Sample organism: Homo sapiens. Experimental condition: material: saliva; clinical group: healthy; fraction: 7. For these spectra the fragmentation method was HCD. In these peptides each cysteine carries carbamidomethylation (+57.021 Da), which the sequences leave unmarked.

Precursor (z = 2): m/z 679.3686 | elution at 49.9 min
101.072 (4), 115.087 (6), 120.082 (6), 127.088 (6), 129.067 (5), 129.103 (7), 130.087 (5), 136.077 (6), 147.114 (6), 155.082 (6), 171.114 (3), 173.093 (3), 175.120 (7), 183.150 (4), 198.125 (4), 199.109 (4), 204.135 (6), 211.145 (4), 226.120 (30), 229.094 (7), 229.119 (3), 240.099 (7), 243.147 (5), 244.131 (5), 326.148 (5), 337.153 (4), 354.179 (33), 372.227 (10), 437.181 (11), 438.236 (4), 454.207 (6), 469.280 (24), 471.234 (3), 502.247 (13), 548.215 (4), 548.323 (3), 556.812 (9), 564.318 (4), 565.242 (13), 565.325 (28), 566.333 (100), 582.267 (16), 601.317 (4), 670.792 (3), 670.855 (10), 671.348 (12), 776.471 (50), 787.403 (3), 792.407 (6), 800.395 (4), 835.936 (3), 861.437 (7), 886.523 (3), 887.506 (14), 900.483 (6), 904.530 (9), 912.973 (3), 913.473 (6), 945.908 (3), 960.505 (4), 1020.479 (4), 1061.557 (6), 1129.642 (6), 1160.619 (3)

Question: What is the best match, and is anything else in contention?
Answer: GGNPQQPLPPPAGK [99%]

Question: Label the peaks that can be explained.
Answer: Imm-Q at 101.072, int(AG) at 129.067, y1-H2O at 129.103, y1-NH3 at 130.087, y1 at 147.114, int(PL-CO) at 183.150, int(PQ-CO) at 198.125, y2 at 204.135, int(PL) at 211.145, int(PQ) at 226.120, b3 at 229.094, b4 at 326.148, int(PQQ) at 354.179, y4 at 372.227, b5-NH3 at 437.181, b5 at 454.207, y5 at 469.280, y11-NH3 2+ at 556.812, int(PQQPL) at 564.318, b6-NH3 at 565.242, y11 2+ at 565.325, y6 at 566.333, b6 at 582.267, precursor-NH3 2+ at 670.855, y8 at 776.471, b8 at 792.407, y9-NH3 at 887.506, y9 at 904.530, y11 at 1129.642

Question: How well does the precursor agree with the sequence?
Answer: Theory gives m/z 679.3648; the error is then +5.6 ppm.

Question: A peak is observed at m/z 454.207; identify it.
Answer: m/z: 454.207 | Ion: b5 | Description: the first 5 residues (GGNPQ), charge 1+

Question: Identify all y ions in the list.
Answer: y1, y2, y4, y5, y6, y8, y9 and y11.

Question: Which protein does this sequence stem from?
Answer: Basic salivary proline-rich protein 3 (PRB3, Q04118), residues 315 to 328.